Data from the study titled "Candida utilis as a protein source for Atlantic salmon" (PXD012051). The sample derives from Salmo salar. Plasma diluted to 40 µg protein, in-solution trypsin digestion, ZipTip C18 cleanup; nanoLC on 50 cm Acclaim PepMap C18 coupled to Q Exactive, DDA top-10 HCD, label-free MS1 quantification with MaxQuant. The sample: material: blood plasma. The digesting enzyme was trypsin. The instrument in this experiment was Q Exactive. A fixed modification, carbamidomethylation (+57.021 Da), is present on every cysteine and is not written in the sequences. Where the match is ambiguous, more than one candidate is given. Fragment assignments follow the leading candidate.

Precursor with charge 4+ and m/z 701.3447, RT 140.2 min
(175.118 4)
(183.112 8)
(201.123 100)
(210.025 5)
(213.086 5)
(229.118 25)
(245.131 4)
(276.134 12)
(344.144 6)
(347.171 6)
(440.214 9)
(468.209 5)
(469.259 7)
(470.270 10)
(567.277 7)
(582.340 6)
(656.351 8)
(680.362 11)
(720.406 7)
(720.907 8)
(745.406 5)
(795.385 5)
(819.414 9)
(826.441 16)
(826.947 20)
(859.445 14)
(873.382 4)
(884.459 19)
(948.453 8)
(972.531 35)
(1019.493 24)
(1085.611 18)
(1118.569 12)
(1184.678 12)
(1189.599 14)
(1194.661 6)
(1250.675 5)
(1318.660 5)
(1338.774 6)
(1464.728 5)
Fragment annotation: 470.270 y4 | 656.351 y5 | 819.414 y6 | 948.453 y7 | 1019.493 y8 | 1118.569 y9 | 1189.599 y10 | 1464.728 y12
Shortlist:
1. VGGGYGSTQSTIMVFQAVAEYWSHVK (strong, 90%)
Formula: C127H188N32O38S | Theoretical neutral mass: 2801.3483 Da | Mass error: +0.5 ppm | Backbone bonds with an ion: 8 of 25 | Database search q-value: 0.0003 | Neutral mass: 2801.350 Da | Order taken from the database: V1-V14, F15-Q16, S23-K26